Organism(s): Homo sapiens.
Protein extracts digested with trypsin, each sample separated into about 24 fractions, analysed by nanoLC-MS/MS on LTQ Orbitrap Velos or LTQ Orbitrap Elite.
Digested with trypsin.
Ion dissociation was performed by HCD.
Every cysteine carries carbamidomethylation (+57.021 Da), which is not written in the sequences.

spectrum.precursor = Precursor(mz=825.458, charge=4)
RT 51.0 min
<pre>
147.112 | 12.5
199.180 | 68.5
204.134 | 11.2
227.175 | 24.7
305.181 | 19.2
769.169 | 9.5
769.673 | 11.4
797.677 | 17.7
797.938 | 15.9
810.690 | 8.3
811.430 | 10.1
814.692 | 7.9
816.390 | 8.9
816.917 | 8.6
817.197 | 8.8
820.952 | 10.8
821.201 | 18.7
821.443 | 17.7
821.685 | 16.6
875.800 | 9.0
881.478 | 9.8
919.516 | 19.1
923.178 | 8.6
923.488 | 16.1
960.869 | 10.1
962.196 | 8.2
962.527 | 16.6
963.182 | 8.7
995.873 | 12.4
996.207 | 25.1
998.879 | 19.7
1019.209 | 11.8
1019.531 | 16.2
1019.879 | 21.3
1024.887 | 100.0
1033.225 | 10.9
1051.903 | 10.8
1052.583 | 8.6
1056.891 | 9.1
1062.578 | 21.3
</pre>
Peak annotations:
147.112: y1
204.134: y2
305.181: y3
881.478: y24 3+
962.196: y26 3+
995.873: y27 3+
1024.887: y28 3+
1062.578: y29 3+
227.175: b2
998.879: b27 3+
199.180: a2
820.952: precursor-H2O 4+
821.201: precursor-NH3 4+
962.527: y26 3+ iso1
996.207: y27 3+ iso1
Call: LLSTELQAELSRTGRSREVLELGQVLDTGK
Estimated confidence: 90%
Close rivals: nothing close
PTMs: none; Calculated monoisotopic mass: 3297.7892 Da; Bond coverage: 8 of 29; Protein: Protein canopy homolog 4 (CNPY4, Q8N129); Taxon: Homo sapiens; Residues whose order the peaks leave open: E5-L6, Q7-D27